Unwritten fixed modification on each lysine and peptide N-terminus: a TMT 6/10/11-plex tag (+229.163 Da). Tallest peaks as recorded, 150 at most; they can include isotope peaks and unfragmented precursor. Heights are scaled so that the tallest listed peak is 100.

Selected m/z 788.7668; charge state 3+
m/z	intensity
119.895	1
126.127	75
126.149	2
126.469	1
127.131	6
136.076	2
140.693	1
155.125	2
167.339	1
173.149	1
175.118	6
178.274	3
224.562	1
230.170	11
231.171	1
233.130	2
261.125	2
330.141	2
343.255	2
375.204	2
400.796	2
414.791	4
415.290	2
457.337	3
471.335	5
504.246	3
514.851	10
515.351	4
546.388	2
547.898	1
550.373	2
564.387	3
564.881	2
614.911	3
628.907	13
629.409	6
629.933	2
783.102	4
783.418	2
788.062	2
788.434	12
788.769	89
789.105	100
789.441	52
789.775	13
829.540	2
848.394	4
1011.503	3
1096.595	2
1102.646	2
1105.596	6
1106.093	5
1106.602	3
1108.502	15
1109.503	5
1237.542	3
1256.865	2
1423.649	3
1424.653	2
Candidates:
1. LKQLSVEPYSQEEAER: 99%
Formula: C98[13C]8H172N24[15N]2O34 | Precursor mass error: +2.0 ppm | Explained intensity: 86% | Backbone bonds with an ion: 10 of 15 | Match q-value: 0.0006 | Residues whose order the peaks leave open: K2-Q3, P8-Y9, S10-E12, A14-E15
Interpreted peaks: 789.11 parent+++ isotope; 788.77 parent+++; 126.13 reporter ion; 789.44 parent+++ 2nd isotope; 1108.50 y9+; 789.78 parent+++ 3rd isotope; 628.91 b7++; 230.17 tag ion; 514.85 b5++; 629.41 b7++ isotope; 175.12 y1+; 127.13 reporter ion; 1109.50 y9+ isotope; 471.34 b4++; 783.10 parent-NH3+++; 414.79 b3++; 515.35 b5++ isotope; 848.39 y7+; 564.39 b6++; 1423.65 y12+; 504.25 y4+; 1237.54 y10+; 375.20 y3+; 261.13 int PY; 1424.65 y12+ isotope; 415.29 b3++ isotope; 343.26 b1+; 136.08 Y immonium; 233.13 int PY-CO; 231.17 tag ion isotope

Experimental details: The study's record names Homo sapiens and Rattus norvegicus. The proteins underwent Arg-C digestion. Precursors were fragmented using HCD; instrument: Orbitrap Fusion Lumos.